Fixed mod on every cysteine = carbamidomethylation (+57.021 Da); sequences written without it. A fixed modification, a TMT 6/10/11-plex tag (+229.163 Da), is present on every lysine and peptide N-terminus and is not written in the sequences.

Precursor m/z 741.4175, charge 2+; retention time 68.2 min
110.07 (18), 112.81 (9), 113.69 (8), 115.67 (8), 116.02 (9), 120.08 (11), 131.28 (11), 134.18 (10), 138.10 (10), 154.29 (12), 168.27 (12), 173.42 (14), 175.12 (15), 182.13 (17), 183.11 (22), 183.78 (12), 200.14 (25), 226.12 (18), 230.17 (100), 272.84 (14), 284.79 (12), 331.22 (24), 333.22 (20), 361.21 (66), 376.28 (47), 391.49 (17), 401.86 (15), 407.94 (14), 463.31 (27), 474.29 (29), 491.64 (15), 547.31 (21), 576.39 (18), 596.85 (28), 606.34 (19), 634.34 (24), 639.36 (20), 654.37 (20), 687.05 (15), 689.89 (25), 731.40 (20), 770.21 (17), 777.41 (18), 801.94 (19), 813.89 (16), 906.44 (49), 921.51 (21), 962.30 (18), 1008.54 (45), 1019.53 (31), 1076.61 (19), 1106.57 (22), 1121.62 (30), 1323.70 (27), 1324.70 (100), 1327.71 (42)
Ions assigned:
m/z 376.28: y1 +K
m/z 463.31: y2 +S
m/z 576.39: y3 +L
m/z 921.51: y6 +SEE
m/z 1008.54: y7 +S
m/z 1121.62: y8 +L
m/z 361.21: b1 +M
m/z 474.29: b2 +L
m/z 906.44: b6
m/z 1019.53: b7 +L
m/z 333.22: a1
m/z 230.17: intact tag
Likeliest peptide: MLSSEELSK - secure, 99%
Modified residues: only the fixed ones
Elemental formula: C58[13C]8H114N12[15N]2O21S
Backbone bonds with an ion: 6 of 8
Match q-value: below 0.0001
Precursor neutral mass: 1480.820 Da

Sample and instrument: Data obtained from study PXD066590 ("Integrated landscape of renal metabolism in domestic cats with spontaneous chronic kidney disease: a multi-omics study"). Organism: Felis catus. The sample: material: kidney medulla. For digestion, trypsin was used. Acquired on Orbitrap Fusion Lumos.